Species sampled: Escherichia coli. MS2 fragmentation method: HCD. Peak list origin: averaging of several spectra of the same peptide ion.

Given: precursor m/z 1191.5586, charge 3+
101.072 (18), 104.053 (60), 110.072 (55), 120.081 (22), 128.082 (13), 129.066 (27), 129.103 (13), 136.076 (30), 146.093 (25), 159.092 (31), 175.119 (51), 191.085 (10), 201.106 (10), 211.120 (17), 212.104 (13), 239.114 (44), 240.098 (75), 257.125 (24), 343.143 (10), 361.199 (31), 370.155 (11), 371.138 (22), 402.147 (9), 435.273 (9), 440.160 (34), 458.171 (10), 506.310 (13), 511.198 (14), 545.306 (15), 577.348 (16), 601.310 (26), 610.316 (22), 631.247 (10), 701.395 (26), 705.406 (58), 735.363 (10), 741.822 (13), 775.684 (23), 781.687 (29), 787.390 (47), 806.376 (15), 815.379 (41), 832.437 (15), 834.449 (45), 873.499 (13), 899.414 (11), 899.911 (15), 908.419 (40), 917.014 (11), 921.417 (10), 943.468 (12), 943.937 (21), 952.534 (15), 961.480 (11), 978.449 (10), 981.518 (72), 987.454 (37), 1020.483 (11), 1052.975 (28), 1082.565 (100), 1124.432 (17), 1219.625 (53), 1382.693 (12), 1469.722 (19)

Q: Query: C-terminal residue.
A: Arginine, symbol R.

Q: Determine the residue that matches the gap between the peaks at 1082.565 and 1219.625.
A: The residue matching the gap of 137.060 is histidine (H), residue mass 137.059.

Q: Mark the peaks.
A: 175.119 y1; 435.273 y3; 506.310 y4; 577.348 y5; 705.406 y7; 834.449 y8; 981.518 y9; 1082.565 y10; 1219.625 y11; 610.316 y11(2+); 1382.693 y12; 1469.722 y13; 735.363 y13(2+); 815.379 y14(2+); 908.419 y15(2+); 943.937 y16(2+); 987.454 y17(2+); 601.310 y11-H2O(2+); 806.376 y14-H2O(2+); 899.414 y15-H2O(2+); 899.911 y15-NH3(2+); 978.449 y17-H2O(2+); 129.066 int. GA; 211.120 int. HT-CO; 239.114 int. HT; 257.125 int. QQ; 101.072 imm. Q; 104.053 imm. M; 110.072 imm. H; 120.081 imm. F; 136.076 imm. Y; 159.092 imm. W

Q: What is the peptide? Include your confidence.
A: NLELYSSLLYQQM(+15.99)SAWC(+57.02)SYHTFEGAAAFLR (99%)